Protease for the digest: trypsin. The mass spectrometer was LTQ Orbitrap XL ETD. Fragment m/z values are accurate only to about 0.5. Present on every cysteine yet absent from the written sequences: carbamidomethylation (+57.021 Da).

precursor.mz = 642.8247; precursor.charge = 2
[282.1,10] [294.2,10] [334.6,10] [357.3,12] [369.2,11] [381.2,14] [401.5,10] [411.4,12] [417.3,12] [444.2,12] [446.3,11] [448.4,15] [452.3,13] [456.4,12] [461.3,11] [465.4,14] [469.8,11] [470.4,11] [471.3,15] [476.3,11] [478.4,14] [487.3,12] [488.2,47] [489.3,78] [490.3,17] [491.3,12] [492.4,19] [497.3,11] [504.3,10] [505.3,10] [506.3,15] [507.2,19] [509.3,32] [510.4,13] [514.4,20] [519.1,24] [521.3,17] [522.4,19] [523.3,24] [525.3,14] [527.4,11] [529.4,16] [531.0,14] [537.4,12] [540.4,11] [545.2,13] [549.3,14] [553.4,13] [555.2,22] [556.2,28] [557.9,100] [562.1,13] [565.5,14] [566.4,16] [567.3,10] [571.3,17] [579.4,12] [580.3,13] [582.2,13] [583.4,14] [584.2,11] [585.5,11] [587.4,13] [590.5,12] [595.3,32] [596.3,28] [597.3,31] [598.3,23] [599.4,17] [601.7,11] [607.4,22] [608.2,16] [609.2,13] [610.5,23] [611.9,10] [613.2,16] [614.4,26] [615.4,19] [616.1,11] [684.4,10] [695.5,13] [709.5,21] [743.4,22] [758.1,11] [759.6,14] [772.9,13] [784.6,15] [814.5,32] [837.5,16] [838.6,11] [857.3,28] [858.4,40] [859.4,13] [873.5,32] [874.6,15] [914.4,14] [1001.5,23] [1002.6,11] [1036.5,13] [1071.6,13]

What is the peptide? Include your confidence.
AVIQDYFICR
Est. probability: 99%

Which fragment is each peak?
557.9 y8 2+; 595.3 y4; 873.5 y6; 509.3 b5-H2O; 1001.5 y7; 837.5 b7; 874.6 y6 isotope; 448.4 y3; 510.4 b5-H2O isotope; 838.6 b7 isotope; 1002.6 y7 isotope; 527.4 b5

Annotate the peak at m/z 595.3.
At m/z 595.3 the ion is y4, which denotes the last 4 residues (FICR), charge 1+.

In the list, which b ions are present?
b5 and b7.